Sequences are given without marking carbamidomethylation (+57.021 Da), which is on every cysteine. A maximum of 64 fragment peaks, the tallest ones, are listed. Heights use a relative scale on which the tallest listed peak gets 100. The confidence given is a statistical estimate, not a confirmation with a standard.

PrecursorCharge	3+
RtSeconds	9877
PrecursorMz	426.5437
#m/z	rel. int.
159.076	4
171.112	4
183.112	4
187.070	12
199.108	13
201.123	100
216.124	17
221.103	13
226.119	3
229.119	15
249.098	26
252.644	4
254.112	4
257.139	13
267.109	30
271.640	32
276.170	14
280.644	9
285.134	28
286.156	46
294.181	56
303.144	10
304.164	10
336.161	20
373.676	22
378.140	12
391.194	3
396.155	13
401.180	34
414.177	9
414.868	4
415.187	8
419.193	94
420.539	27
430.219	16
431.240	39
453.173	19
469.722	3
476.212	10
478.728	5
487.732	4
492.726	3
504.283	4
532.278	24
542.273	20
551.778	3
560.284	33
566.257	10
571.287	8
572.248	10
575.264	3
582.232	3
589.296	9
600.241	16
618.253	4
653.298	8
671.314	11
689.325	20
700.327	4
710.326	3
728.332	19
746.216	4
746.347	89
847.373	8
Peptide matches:
- (+27.99)-FKDLGEEHFK | 90%
Modifications: formylation on the N-terminus; Formula: C59H84N14O18; Theoretical neutral mass: 1276.6088 Da; Backbone bonds with an ion: 9 of 9; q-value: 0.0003; Species: Bos taurus
Fragment assignments: int GE-CO (159.08), int LG (171.11), int GE (187.07), int DL-CO (201.12), y3 2+ (216.12), int DL (229.12), int EH-H2O (249.10), int HF-CO (257.14), int EH (267.11), y4-H2O 2+ (271.64), a2 (276.17), y4 2+ (280.64), int HF (285.13), b2-H2O (286.16), y2 (294.18), b2 (304.16), y5-H2O 2+ (336.16), y6 2+ (373.68), a3 (391.19), b3-H2O (401.18), int EHF (414.18), b7-H2O 2+ (415.19), b3 (419.19), prec-H2O 3+ (420.54), y7 2+ (430.22), y3 (431.24), int GEEH (453.17), y8-H2O 2+ (478.73), y8 2+ (487.73), b8 2+ (492.73), a4 (504.28), b4 (532.28), y4-H2O (542.27), y9 2+ (551.78), y4 (560.28), b9 2+ (566.26), b5-H2O (571.29), b5 (589.30), y5-H2O (671.31), y5 (689.33), b6-H2O (700.33), y6-H2O (728.33), y6 (746.35), b7 (847.37)

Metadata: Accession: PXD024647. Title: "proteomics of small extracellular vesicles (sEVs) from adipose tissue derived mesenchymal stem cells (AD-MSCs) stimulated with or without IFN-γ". Source organism: Homo sapiens. Passage 4 cells conditioned serum-free 48 h; supernatant cleared, 0.22 µm filtered, ultracentrifuged at 210,000 g and PBS-washed; DTT/iodoacetamide, trypsin digestion; nanoLC (L-column2 ODS, 50 cm) on Q Exactive Plus, Mascot and Scaffold spectral counting. Recorded for this sample: strain: adipose tissue-derived mesenchymal stem cells (passage 4); material: small extracellular vesicles from culture supernatant; treatment: none (control); medium: serum-free advanced DMEM with GlutaMAX; time: 48 h conditioning; extract: ultracentrifugation-enriched small extracellular vesicles, tryptic digest. Digestion was done with trypsin.